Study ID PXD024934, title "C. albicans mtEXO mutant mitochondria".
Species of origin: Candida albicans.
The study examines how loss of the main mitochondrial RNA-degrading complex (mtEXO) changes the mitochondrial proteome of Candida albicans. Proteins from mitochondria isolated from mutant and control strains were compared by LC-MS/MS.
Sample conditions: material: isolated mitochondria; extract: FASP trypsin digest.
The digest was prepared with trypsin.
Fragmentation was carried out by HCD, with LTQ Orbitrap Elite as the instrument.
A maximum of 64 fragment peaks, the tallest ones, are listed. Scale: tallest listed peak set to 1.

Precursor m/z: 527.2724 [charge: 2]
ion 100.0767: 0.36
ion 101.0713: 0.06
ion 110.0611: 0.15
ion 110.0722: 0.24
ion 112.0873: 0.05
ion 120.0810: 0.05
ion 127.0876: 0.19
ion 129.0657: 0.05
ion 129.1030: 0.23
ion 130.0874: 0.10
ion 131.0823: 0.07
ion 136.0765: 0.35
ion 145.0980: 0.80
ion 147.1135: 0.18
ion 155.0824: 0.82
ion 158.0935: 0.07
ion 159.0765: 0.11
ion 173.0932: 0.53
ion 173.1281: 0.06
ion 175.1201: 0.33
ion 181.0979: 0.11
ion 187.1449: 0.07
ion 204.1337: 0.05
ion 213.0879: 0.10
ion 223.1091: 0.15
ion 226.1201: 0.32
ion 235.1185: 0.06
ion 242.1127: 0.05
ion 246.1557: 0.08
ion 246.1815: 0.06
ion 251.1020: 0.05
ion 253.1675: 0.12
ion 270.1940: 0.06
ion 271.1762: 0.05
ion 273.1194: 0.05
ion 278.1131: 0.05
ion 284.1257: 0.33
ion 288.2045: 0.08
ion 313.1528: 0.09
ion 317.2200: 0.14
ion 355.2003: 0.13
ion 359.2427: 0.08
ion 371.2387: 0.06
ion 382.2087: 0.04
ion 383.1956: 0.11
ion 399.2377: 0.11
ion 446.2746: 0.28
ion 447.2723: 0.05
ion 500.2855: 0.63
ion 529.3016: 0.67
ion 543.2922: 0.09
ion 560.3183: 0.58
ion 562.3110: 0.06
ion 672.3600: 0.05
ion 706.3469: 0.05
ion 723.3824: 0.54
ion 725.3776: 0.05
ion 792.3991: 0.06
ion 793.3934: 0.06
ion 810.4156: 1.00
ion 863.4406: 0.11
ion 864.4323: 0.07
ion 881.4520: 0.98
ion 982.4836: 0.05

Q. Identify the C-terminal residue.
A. Arginine (R).

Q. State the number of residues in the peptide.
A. 10 amino acid residues.

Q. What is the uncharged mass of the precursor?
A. 1052.530 Da = 2 × (m/z − 1.00728).

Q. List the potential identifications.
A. ATASYNSALR 99%

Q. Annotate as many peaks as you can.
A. 175.1201 [y1] | 288.2045 [y2] | 359.2427 [y3] | 446.2746 [y4] | 560.3183 [y5] | 723.3824 [y6] | 810.4156 [y7] | 881.4520 [y8] | 173.0932 [b2] | 158.0935 [y1-17] | 270.1940 [y2-18] | 271.1762 [y2-17] | 543.2922 [y5-17] | 792.3991 [y7-18] | 793.3934 [y7-17] | 863.4406 [y8-18] | 864.4323 [y8-17] | 155.0824 [b2-18] | 226.1201 [b3-18] | 313.1528 [b4-18] | 145.0980 [a2] | 131.0823 [int(AS-28)] | 159.0765 [int(AS)] | 223.1091 [int(SY-28)] | 251.1020 [int(SY)] | 273.1194 [int(NSA)] | 278.1131 [int(YN)] | 112.0873 [imm. R-17] | 136.0765 [imm. Y]

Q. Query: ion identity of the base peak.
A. m/z 810.4156 is identified as y7, representing the last 7 residues (SYNSALR), charge 1+.

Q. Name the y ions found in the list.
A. y1, y2, y3, y4, y5, y6, y7 and y8.

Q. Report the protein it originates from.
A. Transcription regulator (SSN6, Q5ADP3), residues 117 to 126.